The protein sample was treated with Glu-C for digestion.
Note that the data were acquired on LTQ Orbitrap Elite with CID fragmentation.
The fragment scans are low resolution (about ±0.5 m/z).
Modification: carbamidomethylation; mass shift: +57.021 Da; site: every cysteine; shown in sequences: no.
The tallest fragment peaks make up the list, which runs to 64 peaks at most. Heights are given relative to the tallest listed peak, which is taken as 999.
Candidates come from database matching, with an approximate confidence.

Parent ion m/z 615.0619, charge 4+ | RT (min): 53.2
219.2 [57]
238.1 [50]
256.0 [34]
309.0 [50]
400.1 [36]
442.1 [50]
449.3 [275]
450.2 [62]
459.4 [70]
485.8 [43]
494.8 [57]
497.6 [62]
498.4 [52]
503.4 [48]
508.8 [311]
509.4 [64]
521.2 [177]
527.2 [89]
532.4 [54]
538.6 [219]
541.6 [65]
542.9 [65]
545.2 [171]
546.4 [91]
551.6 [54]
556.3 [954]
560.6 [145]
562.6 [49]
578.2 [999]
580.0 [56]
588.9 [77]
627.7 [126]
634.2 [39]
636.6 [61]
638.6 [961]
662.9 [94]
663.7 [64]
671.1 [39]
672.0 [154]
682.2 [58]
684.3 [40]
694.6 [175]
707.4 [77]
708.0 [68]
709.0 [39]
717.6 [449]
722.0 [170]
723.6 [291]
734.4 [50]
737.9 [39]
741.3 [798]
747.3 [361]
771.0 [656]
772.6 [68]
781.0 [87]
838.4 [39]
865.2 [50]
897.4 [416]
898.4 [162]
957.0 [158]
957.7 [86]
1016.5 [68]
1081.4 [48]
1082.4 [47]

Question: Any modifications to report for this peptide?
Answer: Nope.

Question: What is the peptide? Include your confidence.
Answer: SHKATSDAVPPAEAKPEPVPASAAE
Confidence: 0.99

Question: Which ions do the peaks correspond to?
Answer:
219.2  y2
449.3  b9^2
527.2  y6-18
545.2  y6
638.6  b19^3
694.6  b21^3
723.6  b22^3 or y15-18^2
741.3  y8
747.3  b23^3
771.0  b24^3
781.0  y16^2
897.4  b9
898.4  b9 isotope
957.0  b19^2